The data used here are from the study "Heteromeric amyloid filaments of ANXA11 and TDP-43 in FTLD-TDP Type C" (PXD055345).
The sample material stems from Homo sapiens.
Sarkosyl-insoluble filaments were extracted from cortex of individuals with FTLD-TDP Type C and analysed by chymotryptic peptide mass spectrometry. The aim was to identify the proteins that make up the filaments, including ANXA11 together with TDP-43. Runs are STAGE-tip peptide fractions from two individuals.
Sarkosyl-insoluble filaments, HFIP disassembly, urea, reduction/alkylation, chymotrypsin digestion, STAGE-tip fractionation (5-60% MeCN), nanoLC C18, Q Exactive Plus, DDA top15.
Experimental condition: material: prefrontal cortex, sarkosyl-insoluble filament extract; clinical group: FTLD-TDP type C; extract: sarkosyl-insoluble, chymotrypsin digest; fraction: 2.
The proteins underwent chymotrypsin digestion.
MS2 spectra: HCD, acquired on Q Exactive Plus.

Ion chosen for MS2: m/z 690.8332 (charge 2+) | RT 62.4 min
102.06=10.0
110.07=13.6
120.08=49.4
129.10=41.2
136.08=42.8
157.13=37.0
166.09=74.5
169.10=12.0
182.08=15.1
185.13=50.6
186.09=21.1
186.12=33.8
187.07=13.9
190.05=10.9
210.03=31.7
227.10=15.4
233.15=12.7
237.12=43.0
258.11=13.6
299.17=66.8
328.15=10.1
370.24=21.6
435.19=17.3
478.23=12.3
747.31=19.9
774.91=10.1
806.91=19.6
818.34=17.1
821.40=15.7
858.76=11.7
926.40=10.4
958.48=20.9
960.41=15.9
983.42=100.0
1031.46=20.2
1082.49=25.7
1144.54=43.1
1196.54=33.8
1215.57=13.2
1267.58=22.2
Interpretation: IANVGSREMGEAF (prob. 99%)
Mods: none | Chemical formula: C58H93N17O20S | Calculated monoisotopic mass: 1379.6503 Da | Protein: AP-2 complex subunit alpha-1 (AP2A1, O95782) | Organism: Homo sapiens | Order taken from the database: S6-M9, G10-E11
Fragment matches: 166.09 is y1, 237.12 is y2, 926.40 is y8, 983.42 is y9, 1082.49 is y10, 1196.54 is y11, 1267.58 is y12, 185.13 is b2, 299.17 is b3, 958.48 is b9, 1144.54 is b11, 1215.57 is b12, 157.13 is a2, 186.09 is int AN, 187.07 is int GE, 258.11 is int GEA, 102.06 is immonium E, 120.08 is immonium F